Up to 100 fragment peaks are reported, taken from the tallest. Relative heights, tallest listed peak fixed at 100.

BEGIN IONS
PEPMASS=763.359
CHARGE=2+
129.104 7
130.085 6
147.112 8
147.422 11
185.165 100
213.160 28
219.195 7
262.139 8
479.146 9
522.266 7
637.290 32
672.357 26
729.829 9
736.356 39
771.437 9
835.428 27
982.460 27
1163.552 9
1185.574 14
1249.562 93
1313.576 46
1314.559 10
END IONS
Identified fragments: 147.112: y1 +K; 262.139: y2 +D; 522.266: y4 +M[Oxidation]I; 637.290: y5 +D; 736.356: y6 +V; 835.428: y7 +V; 982.460: y8 +M[Oxidation]; 1313.576: y11 +SDE; 213.160: b2 +LV; 129.104: y1-H2O; 130.085: y1-NH3; 672.357: y6-CH4SO; 1249.562: y11-CH4SO; 185.165: a2; 479.146: int SDEM[Oxidation]
Peptide: LVSDEM[Oxidation]VVDM[Oxidation]IDK
Estimated confidence: high, 99%
Lower-ranked matches: none
PTMs: oxidation on M6 and oxidation on M10
Chemical formula: C63H108N14O25S2
Theoretical neutral mass: 1524.7051 Da
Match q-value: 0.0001
Protein match: Adenylate kinase (LOC113496813, A0A7E5VUG2)
Position in protein: 76-88
Observed mass: 1524.703 Da
Order not fixed by the main ion series: L1-V2, S3-E5, M10-I11

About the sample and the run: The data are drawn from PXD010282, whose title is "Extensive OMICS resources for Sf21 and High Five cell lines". Species listed for the study: Spodoptera frugiperda and Trichoplusia ni. Conditions of this sample: strain: High Five; material: cells; extract: tryptic peptides, high pH reversed-phase prefractionated; method: MaxQuant Andromeda peak list, HCD FTMS. Enzymatic digestion was performed using trypsin. Charge deconvolution was applied to those fragments whose charge was readable.